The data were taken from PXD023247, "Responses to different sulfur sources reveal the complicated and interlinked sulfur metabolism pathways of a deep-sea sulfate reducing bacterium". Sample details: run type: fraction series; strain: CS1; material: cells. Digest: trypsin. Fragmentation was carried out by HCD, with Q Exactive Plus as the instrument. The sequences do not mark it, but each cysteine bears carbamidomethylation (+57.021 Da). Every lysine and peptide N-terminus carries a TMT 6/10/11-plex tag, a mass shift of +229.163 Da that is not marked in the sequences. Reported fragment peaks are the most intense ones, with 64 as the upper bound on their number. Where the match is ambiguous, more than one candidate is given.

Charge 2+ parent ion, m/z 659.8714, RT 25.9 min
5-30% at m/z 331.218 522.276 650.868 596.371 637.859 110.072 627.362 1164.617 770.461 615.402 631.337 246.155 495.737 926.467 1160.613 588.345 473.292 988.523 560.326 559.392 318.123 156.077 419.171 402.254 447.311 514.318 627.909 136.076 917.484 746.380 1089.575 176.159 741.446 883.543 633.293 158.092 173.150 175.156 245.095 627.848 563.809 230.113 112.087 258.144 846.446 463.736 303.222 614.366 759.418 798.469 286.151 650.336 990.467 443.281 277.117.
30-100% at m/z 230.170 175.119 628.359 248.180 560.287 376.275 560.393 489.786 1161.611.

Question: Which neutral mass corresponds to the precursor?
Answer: By the relation M = (m/z − 1.00728) × 2, M is 1317.728 Da.

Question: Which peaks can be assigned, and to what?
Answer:
ion	m/z
y1	175.119
y6	759.418
y7	846.446
y8	917.484
y9	988.523
b1	331.218
b2	402.254
b3	473.292
b4	560.326
b6	770.461
b7	883.543
y1-NH3	158.092
y2-NH3	318.123
y3-NH3	419.171
a1	303.222
prec-H2O(2+)	650.868
int AAS	230.113
R-NH3 immonium	112.087
tag ion	230.170

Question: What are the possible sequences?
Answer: TAASPLLTCR
How sure: 0.99

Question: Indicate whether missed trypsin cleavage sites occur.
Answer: There are none.

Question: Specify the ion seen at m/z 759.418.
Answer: The annotation at m/z 759.418 is y6, which stands for the last 6 residues (PLLTCR), charge 1+.